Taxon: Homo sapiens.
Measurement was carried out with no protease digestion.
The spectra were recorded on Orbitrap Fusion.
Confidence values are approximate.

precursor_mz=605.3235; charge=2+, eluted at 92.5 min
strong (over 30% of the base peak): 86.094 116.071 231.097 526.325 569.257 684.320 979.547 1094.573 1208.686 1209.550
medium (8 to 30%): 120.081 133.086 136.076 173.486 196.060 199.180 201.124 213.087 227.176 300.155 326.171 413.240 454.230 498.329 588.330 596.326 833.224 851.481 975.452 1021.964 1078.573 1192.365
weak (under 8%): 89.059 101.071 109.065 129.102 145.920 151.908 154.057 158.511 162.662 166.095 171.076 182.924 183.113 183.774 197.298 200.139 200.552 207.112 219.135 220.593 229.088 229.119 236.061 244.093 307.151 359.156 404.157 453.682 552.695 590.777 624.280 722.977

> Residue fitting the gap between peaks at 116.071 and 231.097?
A difference of 115.026 is observed; it matches aspartate (D), residue mass 115.027.

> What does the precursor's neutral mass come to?
By the relation M = (m/z − 1.00728) × 2, M is 1208.632 Da.

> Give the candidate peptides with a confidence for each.
LLADLPDLQDP (99%)

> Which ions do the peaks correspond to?
L/I immonium (86.094), Q immonium (101.071), y1 (116.071), a2 (199.180), int DL-CO (201.124), y2-H2O (213.087), b2 (227.176), int DL (229.119), y2 (231.097), int QD (244.093), int LAD (300.155), int DLP (326.171), y3 (359.156), b4 (413.240), y4-H2O (454.230), a5 (498.329), b5 (526.325), y5-H2O (569.257), y6 (684.320), b8 (851.481), b9 (979.547), b10 (1094.573)

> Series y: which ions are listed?
y1, y2, y3 and y6.

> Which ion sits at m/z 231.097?
m/z 231.097, ion y2, the last 2 residues (DP), charge 1+.

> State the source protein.
Mitogen-activated protein kinase 7 (MAPK7, Q13164), residues 806 to 816.

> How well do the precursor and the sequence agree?
Computed m/z 605.3217, giving +3.0 ppm error.